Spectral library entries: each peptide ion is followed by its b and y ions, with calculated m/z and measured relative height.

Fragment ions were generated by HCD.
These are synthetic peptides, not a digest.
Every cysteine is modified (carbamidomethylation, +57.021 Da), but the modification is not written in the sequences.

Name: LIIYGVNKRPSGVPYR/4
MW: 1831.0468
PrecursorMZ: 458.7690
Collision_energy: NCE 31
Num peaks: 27
175.119 5 y1
218.121 4 y3++
227.175 13 b2
338.182 2 y2
340.259 1 b3
388.208 1 y7++
391.888 1 y10+++
424.911 1 y11+++
435.235 10 y3
443.918 10 y12+++
466.259 3 y8++
498.272 32 y13+++
530.307 6 y9++
534.303 1 y4
535.967 25 y14+++
560.344 1 b5
573.662 5 y15+++
587.328 20 y10++
591.325 1 y5
636.862 7 y11++
649.883 1 b12++
665.373 100 y12++
678.357 1 y6
746.905 92 y13++
775.410 5 y7
803.447 6 y14++
1173.649 1 y10

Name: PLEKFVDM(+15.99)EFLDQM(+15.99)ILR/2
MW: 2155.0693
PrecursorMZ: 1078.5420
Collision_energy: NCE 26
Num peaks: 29
175.119 22 y1
211.144 15 b2
288.203 14 y2
340.187 43 b3
401.287 8 y3
468.282 57 b4
548.323 6 y4
615.350 52 b5
676.381 57 y5
714.419 61 b6
791.408 27 y6
829.445 100 b7
904.492 19 y7
908.952 37 y14++
973.474 22 y15++
976.481 9 b8
1030.016 4 y16++
1051.560 24 y8
1105.523 13 b9
1180.603 15 y9
1252.592 9 b10
1327.638 77 y10
1365.676 17 b11
1442.665 42 y11
1480.703 28 b12
1541.734 27 y12
1608.761 6 b13
1688.802 26 y13
1981.965 4 b16

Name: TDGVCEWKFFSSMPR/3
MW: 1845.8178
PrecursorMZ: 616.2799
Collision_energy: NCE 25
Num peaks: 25
175.119 7 y1
217.082 26 b2
272.172 6 y2
274.103 18 b3
373.172 6 b4
403.212 3 y3
436.210 2 y7++
488.713 1 b8++
490.244 10 y4
500.258 7 y8++
562.247 3 b9++
577.276 29 y5
593.297 10 y9++
657.819 8 y10++
662.245 2 b6
724.345 18 y6
737.834 79 y11++
787.368 8 y12++
815.879 100 y13++
848.324 3 b7
871.413 19 y7
873.392 26 y14++
976.419 2 b8
999.508 3 y8
1123.488 3 b9

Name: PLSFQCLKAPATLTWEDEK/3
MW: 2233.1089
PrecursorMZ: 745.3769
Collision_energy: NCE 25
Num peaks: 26
147.113 31 y1
211.144 60 b2
276.155 19 y2
298.176 15 b3
445.245 8 b4
520.225 11 y4
523.279 40 b9++
573.303 7 b5
595.290 53 y10++
607.324 11 b11++
630.809 12 y11++
657.847 11 b12++
694.856 11 y12++
706.304 13 y5
714.389 16 b13++
733.334 14 b6
751.398 11 y13++
807.352 38 y6
831.414 12 y14++
846.418 34 b7
895.443 24 y15++
979.988 12 b17++
1012.493 100 y17++
1045.550 16 b9
1069.035 23 y18++
1189.573 36 y10

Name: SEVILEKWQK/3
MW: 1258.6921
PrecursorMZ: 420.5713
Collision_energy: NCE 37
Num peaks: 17
138.089 3 y2++
147.113 23 y1
217.082 100 b2
275.171 27 y2
295.176 3 y4++
316.150 22 b3
359.698 2 y5++
416.240 24 y6++
429.234 3 b4
461.251 78 y3
472.782 8 y7++
557.301 41 b9++
589.346 48 y4
718.388 49 y5
799.456 2 b7
831.472 72 y6
944.556 10 y7

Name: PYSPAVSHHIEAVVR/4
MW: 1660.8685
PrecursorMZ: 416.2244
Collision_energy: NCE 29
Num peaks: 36
175.119 25 y1
187.132 3 y3++
222.650 1 y4++
261.123 34 b2
274.187 32 y2
343.713 1 y6++
348.155 90 b3
349.861 10 y9+++
373.256 25 y3
382.884 6 y10+++
406.868 8 b11+++
412.243 75 y7++
420.206 2 b8++
430.547 1 b12+++
438.914 38 y12+++
444.293 74 y4
445.208 14 b4
467.925 7 y13+++
480.772 54 y8++
488.735 31 b9++
516.245 79 b5
524.288 100 y9++
545.277 5 b10++
573.336 70 y5
573.823 58 y10++
609.341 29 y11++
615.314 8 b6
645.317 3 b12++
657.867 27 y12++
686.420 66 y6
701.383 5 y13++
823.478 84 y7
839.405 11 b8
960.537 3 y8
976.464 1 b9
1047.569 3 y9

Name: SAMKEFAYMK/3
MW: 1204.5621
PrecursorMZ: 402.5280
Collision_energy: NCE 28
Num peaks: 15
147.113 100 y1
159.076 37 b2
278.153 47 y2
418.212 7 b4
441.217 46 y3
458.733 45 y7++
512.254 39 y4
524.254 33 y8++
547.254 15 b5
559.772 15 y9++
659.322 41 y5
694.323 14 b6
765.360 9 b7
788.365 78 y6
916.460 39 y7

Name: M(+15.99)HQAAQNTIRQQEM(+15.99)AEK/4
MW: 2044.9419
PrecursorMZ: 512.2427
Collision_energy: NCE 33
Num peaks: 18
147.113 27 y1
207.084 7 b3++
242.602 22 b4++
276.155 13 y2
278.121 20 b5++
285.102 42 b2
347.193 14 y3
413.160 48 b3
484.197 100 b4
494.228 7 y4
518.248 24 b13+++
518.248 24 y8++
555.234 57 b5
574.790 41 y9++
623.271 7 y5
625.314 43 y10++
682.335 86 y11++
746.365 25 y12++

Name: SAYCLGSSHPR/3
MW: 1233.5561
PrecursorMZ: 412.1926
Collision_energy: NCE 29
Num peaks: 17
159.076 20 b2
175.119 10 y1
205.119 2 y3++
248.635 2 y4++
272.172 33 y2
292.151 3 y5++
320.662 13 y6++
322.140 3 b3
377.204 16 y7++
409.231 8 y3
457.219 19 y8++
496.263 11 y4
538.751 5 y9++
583.295 16 y5
640.316 100 y6
753.400 55 y7
913.431 11 y8

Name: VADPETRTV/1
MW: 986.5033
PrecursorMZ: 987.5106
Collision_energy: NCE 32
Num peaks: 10
286.140 1 b3
375.235 1 y3
476.283 13 y4
512.235 1 b5
613.283 1 b6
702.378 100 y6
769.384 2 b7
817.405 1 y7
870.432 1 b8
888.442 5 y8

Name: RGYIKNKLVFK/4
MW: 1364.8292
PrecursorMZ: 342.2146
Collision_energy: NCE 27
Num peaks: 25
147.113 43 y1
197.128 4 y3++
214.130 19 b2
253.670 5 y4++
292.860 2 y7+++
294.181 76 y2
317.718 1 y5++
325.203 23 b8+++
330.555 2 y8+++
366.711 13 b6++
374.739 9 y6++
377.193 100 b3
393.250 55 y3
407.249 1 b10+++
430.759 58 b7++
438.787 27 y7++
487.301 19 b8++
490.277 29 b4
495.329 3 y8++
506.334 13 y4
536.835 11 b9++
618.372 22 b5
634.429 4 y5
732.415 13 b6
748.472 11 y6

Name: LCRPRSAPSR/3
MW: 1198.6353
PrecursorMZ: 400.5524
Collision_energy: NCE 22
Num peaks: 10
175.119 28 y1
274.122 12 b2
342.192 43 b5++
359.204 27 y3
385.708 100 b6++
385.717 100 y7++
430.223 35 b3
513.269 94 b9++
517.273 28 y5
543.783 13 y9++

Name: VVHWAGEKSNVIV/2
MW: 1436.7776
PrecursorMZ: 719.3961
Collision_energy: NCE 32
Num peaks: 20
118.086 2 y1
199.144 5 b2
231.170 15 y2
336.203 100 b3
522.282 18 b4
554.780 22 b10++
593.319 19 b5
604.315 33 b11++
620.328 23 y11++
650.341 7 b6
659.409 3 y6
660.857 12 b12++
779.383 23 b7
845.473 9 y8
907.478 9 b8
916.510 15 y9
994.510 3 b9
1102.589 17 y10
1108.553 9 b10
1207.622 12 b11